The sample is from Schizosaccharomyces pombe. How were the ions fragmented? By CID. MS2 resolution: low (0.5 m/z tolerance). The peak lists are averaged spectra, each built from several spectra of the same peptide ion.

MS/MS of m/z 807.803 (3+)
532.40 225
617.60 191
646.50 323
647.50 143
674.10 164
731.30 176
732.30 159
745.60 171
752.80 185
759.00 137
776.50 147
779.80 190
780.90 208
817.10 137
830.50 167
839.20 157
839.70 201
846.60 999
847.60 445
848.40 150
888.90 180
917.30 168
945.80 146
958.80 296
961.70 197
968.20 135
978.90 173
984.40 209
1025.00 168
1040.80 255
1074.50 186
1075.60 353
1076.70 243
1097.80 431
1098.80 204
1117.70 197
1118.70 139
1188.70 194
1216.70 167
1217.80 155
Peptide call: ARNLPIRIEAVINDTVGTLVTR
Certainty: very high, 99%
Alternatives: nothing close
Formula: C105H185N33O32; Monoisotopic mass: 2420.3863 Da; Cleavages seen: 11 of 21; Species: Schizosaccharomyces pombe
Matched peaks: 646.50: y6, 745.60: y7, 846.60: y8, 961.70: y9, 1075.60: y10, 1188.70: y11, 984.40: y18 2+, 1040.80: y19 2+, 1097.80: y20 2+, 532.40: b9 2+, 617.60: b11 2+, 674.10: b12 2+, 731.30: b13 2+, 839.20: b15 2+, 888.90: b16 2+, 917.30: b17 2+, 1117.70: b10-NH3, 958.80: b18-H2O 2+, 847.60: y8 isotope, 1076.70: y10 isotope, 1118.70: b10-NH3 isotope